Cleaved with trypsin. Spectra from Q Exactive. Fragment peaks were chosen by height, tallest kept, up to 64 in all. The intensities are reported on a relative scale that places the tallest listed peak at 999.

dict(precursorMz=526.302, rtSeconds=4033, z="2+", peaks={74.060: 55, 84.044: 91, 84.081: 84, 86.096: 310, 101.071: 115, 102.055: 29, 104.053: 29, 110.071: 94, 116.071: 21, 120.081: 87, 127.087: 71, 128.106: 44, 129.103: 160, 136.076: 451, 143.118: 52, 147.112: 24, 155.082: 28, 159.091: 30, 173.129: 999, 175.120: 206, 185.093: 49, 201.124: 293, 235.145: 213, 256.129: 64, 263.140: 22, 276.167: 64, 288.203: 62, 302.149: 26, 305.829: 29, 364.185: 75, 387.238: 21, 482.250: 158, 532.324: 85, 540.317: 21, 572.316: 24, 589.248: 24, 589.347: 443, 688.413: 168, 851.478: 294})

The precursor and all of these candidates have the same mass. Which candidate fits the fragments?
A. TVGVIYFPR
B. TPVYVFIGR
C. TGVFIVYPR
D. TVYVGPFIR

Which one? D, TVYVGPFIR.

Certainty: secure
Peak annotations: 74.060 = a1 | 86.096 = L/I immonium | 120.081 = F immonium | 127.087 = int. GP-CO | 136.076 = Y immonium | 155.082 = int. GP | 173.129 = a2 | 175.120 = y1 | 201.124 = b2 | 235.145 = int. VY-CO | 263.140 = int. VY | 288.203 = y2 | 302.149 = int. GPF | 364.185 = b3 | 532.324 = y4 | 572.316 = y5-NH3 | 589.347 = y5 | 688.413 = y6 | 851.478 = y7